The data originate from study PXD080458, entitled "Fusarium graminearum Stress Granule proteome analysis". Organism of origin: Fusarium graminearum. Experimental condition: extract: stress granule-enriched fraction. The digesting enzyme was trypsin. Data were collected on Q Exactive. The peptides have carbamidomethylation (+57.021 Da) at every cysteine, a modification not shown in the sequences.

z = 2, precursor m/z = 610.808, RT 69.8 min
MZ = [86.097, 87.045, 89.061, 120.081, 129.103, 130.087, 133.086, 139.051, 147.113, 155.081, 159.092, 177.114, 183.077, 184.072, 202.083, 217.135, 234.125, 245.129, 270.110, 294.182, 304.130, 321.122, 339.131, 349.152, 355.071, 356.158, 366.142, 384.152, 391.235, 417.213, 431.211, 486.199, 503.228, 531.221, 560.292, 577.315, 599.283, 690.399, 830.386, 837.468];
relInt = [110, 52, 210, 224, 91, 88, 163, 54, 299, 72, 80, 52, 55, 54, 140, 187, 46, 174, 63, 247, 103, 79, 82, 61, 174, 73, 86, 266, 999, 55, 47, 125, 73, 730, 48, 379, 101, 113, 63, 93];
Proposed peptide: (-17.03)-QASNFLWPFK (almost certain)
PTMs: cyclisation to pyroglutamate on the N-terminus | Explained intensity: 79% | Bonds covered: 8 of 9 | From protein: 60S ribosomal protein L7 (FUG_LOCUS477604, A0A4E9EIP7) | Position in protein: 244-253 | Taxon: Gibberella zeae | Order not fixed by the main ion series: Q1-A2
Fragment matches: 147.113 y1, 294.182 y2, 391.235 y3, 577.315 y4, 690.399 y5, 837.468 y6, 183.077 b2, 270.110 b3, 384.152 b4, 531.221 b5, 830.386 b7, 129.103 y1-H2O, 130.087 y1-NH3, 560.292 y4-NH3, 366.142 b4-H2O, 155.081 a2, 356.158 a4, 503.228 a5, 184.072 internal SN-H2O, 202.083 internal SN, 217.135 internal PF-CO, 245.129 internal PF, 349.152 internal SNF, 431.211 internal WPF, 86.097 imm(L/I), 120.081 imm(F), 159.092 imm(W)